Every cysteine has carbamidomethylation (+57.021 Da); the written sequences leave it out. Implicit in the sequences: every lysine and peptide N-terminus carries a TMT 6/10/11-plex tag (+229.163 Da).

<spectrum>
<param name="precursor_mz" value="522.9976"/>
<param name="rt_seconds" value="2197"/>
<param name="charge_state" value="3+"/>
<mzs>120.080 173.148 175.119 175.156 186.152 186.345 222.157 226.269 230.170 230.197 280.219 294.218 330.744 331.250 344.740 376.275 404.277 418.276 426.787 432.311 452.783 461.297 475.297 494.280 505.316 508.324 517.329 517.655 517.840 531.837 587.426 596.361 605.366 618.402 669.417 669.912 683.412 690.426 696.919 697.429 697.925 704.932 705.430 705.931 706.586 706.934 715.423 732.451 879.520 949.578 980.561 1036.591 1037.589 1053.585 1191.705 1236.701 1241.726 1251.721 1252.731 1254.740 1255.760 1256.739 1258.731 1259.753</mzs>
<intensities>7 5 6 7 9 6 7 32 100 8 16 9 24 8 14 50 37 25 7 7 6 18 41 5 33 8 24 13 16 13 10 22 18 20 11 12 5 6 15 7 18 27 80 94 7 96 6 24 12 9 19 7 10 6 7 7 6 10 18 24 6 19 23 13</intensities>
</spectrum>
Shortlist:
1) KTFNLEK 99%
Mods: only the fixed ones
Calculated monoisotopic mass: 1565.9750 Da
Share of listed intensity explained: 36%
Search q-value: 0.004
Residues the ladder does not order: none
Explained peaks:
immonium F: 120.080
cleaved tag: 230.170
b1^2+: 294.218
b2^2+: 344.740
y1: 376.275
b3^2+: 418.276
b4^2+: 475.297
y2: 505.316
prec-NH3^3+: 517.329
b5^2+: 531.837
b1: 587.426
b6^2+: 596.361
y3: 618.402
y4-NH3: 715.423
y4: 732.451
y5: 879.520
b4: 949.578
y6: 980.561
b6: 1191.705

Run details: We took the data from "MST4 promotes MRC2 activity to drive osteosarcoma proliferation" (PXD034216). The material is from Homo sapiens. Sample conditions: strain: SaOS-2; material: osteosarcoma cells; tmt mix: MST4 overexpression and empty vector control, three replicates each. Proteins were subjected to digestion with trypsin. The spectra come from Orbitrap Fusion, and fragmentation was by HCD.